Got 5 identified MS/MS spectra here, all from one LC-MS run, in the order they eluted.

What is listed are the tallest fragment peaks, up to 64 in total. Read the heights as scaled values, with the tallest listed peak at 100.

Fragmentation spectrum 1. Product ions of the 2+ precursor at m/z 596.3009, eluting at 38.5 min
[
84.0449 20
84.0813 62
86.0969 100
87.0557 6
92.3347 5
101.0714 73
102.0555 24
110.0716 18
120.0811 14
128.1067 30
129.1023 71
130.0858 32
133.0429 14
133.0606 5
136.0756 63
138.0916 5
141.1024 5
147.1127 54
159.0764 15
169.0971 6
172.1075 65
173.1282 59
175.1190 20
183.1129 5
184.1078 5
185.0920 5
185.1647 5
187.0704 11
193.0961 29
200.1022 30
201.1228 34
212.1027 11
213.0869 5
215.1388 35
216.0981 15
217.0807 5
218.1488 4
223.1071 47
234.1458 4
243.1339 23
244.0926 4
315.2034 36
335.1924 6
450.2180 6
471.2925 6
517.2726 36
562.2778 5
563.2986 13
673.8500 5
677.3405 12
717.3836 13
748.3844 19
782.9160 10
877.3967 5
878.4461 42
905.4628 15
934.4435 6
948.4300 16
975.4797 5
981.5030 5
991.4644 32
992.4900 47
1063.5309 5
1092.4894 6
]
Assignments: 147.1127 = y1; 234.1458 = y2; 335.1924 = y3; 450.2180 = y4; 563.2986 = y5; 677.3405 = y6; 748.3844 = y7; 934.4435 = y9; 991.4644 = y10; 201.1228 = b2; 129.1023 = y1-H2O; 130.0858 = y1-NH3; 183.1129 = b2-H2O; 173.1282 = a2; 216.0981 = TGG internal; 244.0926 = GGE internal; 84.0449 = immonium E-H2O; 84.0813 = immonium K-NH3; 86.0969 = immonium L/I; 87.0557 = immonium N; 102.0555 = immonium E
Sequence: VTGGEANLDTSK (good, 90%)
Mods: none; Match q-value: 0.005

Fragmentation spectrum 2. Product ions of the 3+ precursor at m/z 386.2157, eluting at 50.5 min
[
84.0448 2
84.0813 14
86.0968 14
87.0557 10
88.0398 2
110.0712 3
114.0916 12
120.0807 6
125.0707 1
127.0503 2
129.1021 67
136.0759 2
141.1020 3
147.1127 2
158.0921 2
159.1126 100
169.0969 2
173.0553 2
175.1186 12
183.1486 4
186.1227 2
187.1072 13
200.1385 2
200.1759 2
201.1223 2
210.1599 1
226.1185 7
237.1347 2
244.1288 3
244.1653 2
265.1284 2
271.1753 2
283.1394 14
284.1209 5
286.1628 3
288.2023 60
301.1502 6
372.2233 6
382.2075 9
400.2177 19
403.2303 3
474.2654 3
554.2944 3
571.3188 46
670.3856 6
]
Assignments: 175.1186 = y1; 288.2023 = y2; 403.2303 = y3; 474.2654 = y4; 571.3188 = y5; 286.1628 = y5^2; 670.3856 = y6; 187.1072 = b2; 244.1288 = b3; 158.0921 = y1-NH3; 271.1753 = y2-NH3; 554.2944 = y5-NH3; 169.0969 = b2-H2O; 226.1185 = b3-H2O; 159.1126 = a2; 173.0553 = GD internal; 284.1209 = PAD internal; 301.1502 = GDK internal; 400.2177 = VGDK internal; 84.0813 = immonium K-NH3; 86.0968 = immonium L/I; 88.0398 = immonium D
Sequence: SVGDKVPADIR (firm, 99%)
Mods: none; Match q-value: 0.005

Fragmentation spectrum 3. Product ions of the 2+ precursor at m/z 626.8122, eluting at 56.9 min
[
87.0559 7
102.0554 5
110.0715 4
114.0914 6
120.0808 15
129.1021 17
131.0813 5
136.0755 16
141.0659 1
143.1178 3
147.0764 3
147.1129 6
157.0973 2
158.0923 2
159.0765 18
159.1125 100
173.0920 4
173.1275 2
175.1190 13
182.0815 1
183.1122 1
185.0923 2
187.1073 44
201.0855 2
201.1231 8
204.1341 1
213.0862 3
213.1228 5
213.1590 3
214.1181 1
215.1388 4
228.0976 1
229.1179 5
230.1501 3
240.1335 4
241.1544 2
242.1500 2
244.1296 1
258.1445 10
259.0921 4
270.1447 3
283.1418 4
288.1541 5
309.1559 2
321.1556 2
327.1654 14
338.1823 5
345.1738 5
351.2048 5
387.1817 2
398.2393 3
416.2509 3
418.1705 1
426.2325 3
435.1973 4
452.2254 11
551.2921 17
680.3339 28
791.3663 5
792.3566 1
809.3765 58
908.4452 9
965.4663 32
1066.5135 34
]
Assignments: 175.1190 = y1; 338.1823 = y2; 452.2254 = y3; 551.2921 = y4; 680.3339 = y5; 809.3765 = y6; 908.4452 = y7; 965.4663 = y8; 1066.5135 = y9; 187.1073 = b2; 288.1541 = b3; 345.1738 = b4; 158.0923 = y1-NH3; 321.1556 = y2-NH3; 435.1973 = y3-NH3; 791.3663 = y6-H2O; 792.3566 = y6-NH3; 270.1447 = b3-H2O; 327.1654 = b4-H2O; 426.2325 = b5-H2O; 159.1125 = a2; 129.1021 = GV-CO internal; 131.0813 = TG-CO internal; 141.0659 = TG-H2O internal; 157.0973 = GV internal; 159.0765 = TG internal; 173.1275 = VT-CO internal; 183.1122 = VT-H2O internal; 201.1231 = VT internal; 214.1181 = VN internal; 229.1179 = VE internal; 240.1335 = VTG-H2O internal; 258.1445 = VTG internal; 259.0921 = EE internal; 87.0559 = immonium N; 102.0554 = immonium E; 136.0755 = immonium Y
Sequence: SVTGVEEVNYR (firm, 99%)
Mods: none; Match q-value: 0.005

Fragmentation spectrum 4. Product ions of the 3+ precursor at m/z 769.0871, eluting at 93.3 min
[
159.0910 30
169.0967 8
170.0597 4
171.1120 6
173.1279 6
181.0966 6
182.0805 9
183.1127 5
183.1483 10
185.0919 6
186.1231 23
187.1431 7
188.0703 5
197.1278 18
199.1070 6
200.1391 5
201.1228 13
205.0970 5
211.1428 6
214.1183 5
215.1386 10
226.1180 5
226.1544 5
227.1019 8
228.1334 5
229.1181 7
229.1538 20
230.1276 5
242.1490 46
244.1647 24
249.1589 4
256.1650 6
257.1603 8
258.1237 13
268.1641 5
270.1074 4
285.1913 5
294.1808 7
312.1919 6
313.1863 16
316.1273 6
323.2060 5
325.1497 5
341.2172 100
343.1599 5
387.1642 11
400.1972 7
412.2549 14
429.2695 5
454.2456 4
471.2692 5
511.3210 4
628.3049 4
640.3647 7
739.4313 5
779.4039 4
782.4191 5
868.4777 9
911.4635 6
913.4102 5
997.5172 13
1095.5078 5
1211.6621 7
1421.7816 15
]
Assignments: 244.1647 = y2; 341.2172 = y3; 171.1120 = y3^2; 412.2549 = y4; 511.3210 = y5; 256.1650 = y5^2; 640.3647 = y6; 739.4313 = y7; 242.1490 = b3; 313.1863 = b4; 628.3049 = b6; 226.1544 = y2-H2O; 323.2060 = y3-H2O; 285.1913 = a4; 169.0967 = AP internal; 173.1279 = LS-CO internal; 183.1127 = LS-H2O internal; 183.1483 = PL-CO internal; 186.1231 = GK internal; 199.1070 = EP-CO internal; 201.1228 = LS internal; 211.1428 = PL internal; 227.1019 = EP internal; 229.1181 = VE internal; 230.1276 = AW-CO internal; 258.1237 = AW internal; 268.1641 = VAP internal; 316.1273 = WE internal; 387.1642 = AWE internal; 159.0910 = immonium W
Sequence: AAVAWEPGKPLSIEDVEVAPPK selected as M+2 (good, 90%)
Mods: none

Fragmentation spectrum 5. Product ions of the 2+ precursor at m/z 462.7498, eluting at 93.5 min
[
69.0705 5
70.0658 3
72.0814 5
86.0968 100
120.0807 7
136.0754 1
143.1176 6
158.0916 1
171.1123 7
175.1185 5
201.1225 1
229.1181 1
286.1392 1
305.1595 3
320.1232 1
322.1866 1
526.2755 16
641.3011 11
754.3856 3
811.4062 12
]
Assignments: 175.1185 = y1; 322.1866 = y2; 526.2755 = y4; 641.3011 = y5; 754.3856 = y6; 811.4062 = y7; 171.1123 = b2; 158.0916 = y1-NH3; 305.1595 = y2-NH3; 143.1176 = a2; 201.1225 = ID-CO internal; 229.1181 = ID internal; 286.1392 = GID internal; 320.1232 = DGF internal; 86.0968 = immonium L/I; 120.0807 = immonium F
Sequence: IGIDGFFR (firm, 99%)
Mods: none; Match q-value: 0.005

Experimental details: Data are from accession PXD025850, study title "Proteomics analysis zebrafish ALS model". The sample was taken from Danio rerio. The sample: material: whole larvae; time: 6 days post fertilization. The digesting enzyme was trypsin. The mass spectrometer was Q Exactive.